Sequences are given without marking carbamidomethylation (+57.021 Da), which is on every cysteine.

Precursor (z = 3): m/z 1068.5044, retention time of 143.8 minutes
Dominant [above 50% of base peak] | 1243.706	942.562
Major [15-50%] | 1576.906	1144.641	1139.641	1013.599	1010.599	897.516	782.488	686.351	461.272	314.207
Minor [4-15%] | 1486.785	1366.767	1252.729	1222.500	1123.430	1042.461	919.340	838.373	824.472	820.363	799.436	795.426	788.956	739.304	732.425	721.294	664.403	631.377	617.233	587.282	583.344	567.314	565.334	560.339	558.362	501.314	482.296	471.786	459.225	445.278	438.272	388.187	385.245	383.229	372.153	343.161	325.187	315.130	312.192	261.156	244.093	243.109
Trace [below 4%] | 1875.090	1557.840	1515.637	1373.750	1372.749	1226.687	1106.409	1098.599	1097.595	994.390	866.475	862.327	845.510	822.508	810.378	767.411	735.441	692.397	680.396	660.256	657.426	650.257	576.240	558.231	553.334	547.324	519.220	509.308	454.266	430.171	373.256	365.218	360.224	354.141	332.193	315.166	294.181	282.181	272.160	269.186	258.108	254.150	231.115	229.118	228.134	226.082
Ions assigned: 261.16 -> y2 +NK | 360.22 -> y3 +V | 461.27 -> y4 +T | 560.34 -> y5 +V | 631.38 -> y6 +A | 732.43 -> y7 +T | 845.51 -> y8 +I | 942.56 -> y9 +P | 471.79 -> y9^2 | 1013.60 -> y10 +A | 1144.64 -> y11 +M | 1243.71 -> y12 +V | 1372.75 -> y13 +E | 1486.79 -> y14 +N | 1557.84 -> y15 +A | 243.11 -> b4 | 372.15 -> b5 +E | 519.22 -> b6 +F | 576.24 -> b7 +G | 739.30 -> b8 +Y | 838.37 -> b9 +V | 1042.46 -> b11 +GF | 1515.64 -> b18 | 272.16 -> y5-17^2 | 1226.69 -> y12-17 | 354.14 -> b5-18 | 558.23 -> b7-18 | 721.29 -> b8-18 | 820.36 -> b9-18 | 810.38 -> a9 | 226.08 -> internal-NE-18 | 229.12 -> internal-EV | 231.12 -> internal-VM | 244.09 -> internal-NE | 258.11 -> internal-GAE | 282.18 -> internal-API | 294.18 -> internal-PIT-18 | 312.19 -> internal-PIT | 315.13 -> internal-ANE | 315.17 -> internal-TVN | 343.16 -> internal-NEV | 383.23 -> internal-APIT | 385.25 -> internal-ITAV | 482.30 -> internal-PITAV | 583.34 -> internal-PITAVT | 1373.75 -> y13+i
Rank 1: GGGAEFGYVGFGGGMGGGMANEVMAPITAVTVNK (99%)
Intensity explained: 53%
Cleavages seen: 22 of 33
Neutral mass: 3202.491 Da
Residues the ladder does not order: G1-A4, G10-F11, G12-G18, N33-K34

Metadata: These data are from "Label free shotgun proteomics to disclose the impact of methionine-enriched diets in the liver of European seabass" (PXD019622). Derived from Dicentrarchus labrax. Experimental condition: material: liver; time: 85 days of feeding. Proteolysis: trypsin. The mass spectrometer was Q Exactive.